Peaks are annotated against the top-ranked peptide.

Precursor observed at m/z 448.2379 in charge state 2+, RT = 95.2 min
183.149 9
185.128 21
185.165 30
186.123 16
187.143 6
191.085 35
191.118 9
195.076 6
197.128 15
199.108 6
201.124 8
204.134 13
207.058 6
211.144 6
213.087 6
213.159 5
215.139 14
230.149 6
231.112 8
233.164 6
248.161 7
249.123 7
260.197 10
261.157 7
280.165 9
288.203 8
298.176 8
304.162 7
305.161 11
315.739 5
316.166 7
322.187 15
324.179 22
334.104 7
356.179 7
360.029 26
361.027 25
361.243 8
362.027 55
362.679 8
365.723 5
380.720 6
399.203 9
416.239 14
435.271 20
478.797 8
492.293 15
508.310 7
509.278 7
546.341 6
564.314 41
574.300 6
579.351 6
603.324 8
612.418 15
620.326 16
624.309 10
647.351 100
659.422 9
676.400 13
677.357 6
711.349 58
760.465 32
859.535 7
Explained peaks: y2+ at 322.187; y3+ at 435.271; y4+ at 564.314; y5+ at 711.349; y5++ at 356.179; b2+ at 185.128; y2-NH3+ at 305.161; y5-CH4SO+ at 647.351; y5-CH4SO++ at 324.179; parent-CH4SO++ at 416.239
ID: AIM[+15.9949]ELFR
Match probability: 0.99
Formula: C40H66N10O11S; Monoisotopic mass: 894.4633 Da; Share of listed intensity explained: 34%; Backbone bonds with an ion: 4 of 6; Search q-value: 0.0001; From protein: Glycosyl transferase family 1 domain-containing protein (CT2204, Q8KAF8); Protein's organism: Chlorobaculum tepidum; Measured neutral mass: 894.461 Da; Residues whose order the peaks leave open: A1-I2, F6-R7

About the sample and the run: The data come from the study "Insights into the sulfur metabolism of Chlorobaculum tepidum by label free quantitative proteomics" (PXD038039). Sample: Chlorobaculum tepidum TLS. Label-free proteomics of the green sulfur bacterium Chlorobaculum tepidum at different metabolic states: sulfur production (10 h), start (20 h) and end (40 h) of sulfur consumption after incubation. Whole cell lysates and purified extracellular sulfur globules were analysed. Proteins were digested with trypsin. Spectra were acquired by HCD fragmentation.